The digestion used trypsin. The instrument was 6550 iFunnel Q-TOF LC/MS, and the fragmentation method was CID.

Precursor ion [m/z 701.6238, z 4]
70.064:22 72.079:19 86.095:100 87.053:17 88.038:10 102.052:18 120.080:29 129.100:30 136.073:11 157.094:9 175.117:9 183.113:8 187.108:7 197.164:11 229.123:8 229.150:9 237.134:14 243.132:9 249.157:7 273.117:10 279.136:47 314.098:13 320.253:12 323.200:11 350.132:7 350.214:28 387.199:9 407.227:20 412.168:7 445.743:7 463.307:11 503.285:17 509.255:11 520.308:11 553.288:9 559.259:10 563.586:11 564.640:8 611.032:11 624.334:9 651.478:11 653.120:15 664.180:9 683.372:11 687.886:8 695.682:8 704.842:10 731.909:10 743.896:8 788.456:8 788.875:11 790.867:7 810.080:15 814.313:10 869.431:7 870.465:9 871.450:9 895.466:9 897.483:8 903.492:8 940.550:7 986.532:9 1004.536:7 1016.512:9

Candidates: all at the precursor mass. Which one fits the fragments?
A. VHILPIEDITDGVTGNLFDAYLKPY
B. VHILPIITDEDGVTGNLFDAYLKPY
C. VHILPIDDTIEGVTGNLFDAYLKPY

C fits best.

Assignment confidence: 0.99
Peak annotations: 70.064 [P immonium]; 72.079 [V immonium]; 86.095 [L/I immonium]; 88.038 [D immonium]; 120.080 [F immonium]; 136.073 [Y immonium]; 237.134 [b(2)]; 243.132 [internal-IE]; 273.117 [internal-TGN]; 279.136 [y(2)]; 350.132 [internal-DAY]; 350.214 [b(3)]; 407.227 [y(3)]; 463.307 [b(4)]; 503.285 [y(4)-NH3]; 520.308 [y(4)]; 683.372 [y(5)]; 788.456 [b(7)]; 869.431 [y(7)]; 903.492 [b(8)]; 986.532 [b(9)-H2O]; 1004.536 [b(9)]; 1016.512 [y(8)]